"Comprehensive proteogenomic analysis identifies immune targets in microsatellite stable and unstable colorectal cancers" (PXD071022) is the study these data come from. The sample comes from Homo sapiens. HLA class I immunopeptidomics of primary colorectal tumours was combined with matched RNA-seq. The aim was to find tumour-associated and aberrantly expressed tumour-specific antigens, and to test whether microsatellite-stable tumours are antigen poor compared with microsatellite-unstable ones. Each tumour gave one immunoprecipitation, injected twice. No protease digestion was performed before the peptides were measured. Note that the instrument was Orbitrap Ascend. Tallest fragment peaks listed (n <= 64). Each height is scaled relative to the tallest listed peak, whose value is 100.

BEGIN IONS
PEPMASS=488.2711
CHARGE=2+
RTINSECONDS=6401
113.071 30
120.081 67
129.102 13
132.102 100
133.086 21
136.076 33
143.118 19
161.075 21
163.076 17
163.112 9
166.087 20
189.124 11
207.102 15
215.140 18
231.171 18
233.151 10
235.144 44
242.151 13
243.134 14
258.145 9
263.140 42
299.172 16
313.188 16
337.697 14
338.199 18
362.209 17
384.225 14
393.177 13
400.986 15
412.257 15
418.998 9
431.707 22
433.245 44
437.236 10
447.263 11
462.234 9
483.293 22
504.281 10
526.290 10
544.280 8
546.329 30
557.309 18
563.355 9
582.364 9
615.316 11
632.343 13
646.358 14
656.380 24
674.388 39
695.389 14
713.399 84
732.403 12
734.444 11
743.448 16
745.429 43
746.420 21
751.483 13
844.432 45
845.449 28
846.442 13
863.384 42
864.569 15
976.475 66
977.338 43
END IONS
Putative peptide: KEWLVGML [99%]
Calculated monoisotopic mass: 974.5259 Da
Intensity explained: 23%
Bonds covered: 5 of 7
Protein: DNA topoisomerase 2-beta (TOP2B, Q02880)
Taxon: Homo sapiens
Neutral mass: 974.528 Da
Stretches of unproven order: K1-E2, W3-L4
Ions assigned: y1 at 132.102 | b2 at 258.145 | y2 at 263.140 | b4 at 557.309 | b5 at 656.380 | b6-H2O at 695.389 | b6 at 713.399 | b7 at 844.432
Looks chimeric with: VYVAIQAVL (2+, m/z 488.30): y2 at 231.171 | b3 at 362.209 | b4 at 433.245 | b5 at 546.329 | b6 at 674.388 | b7 at 745.429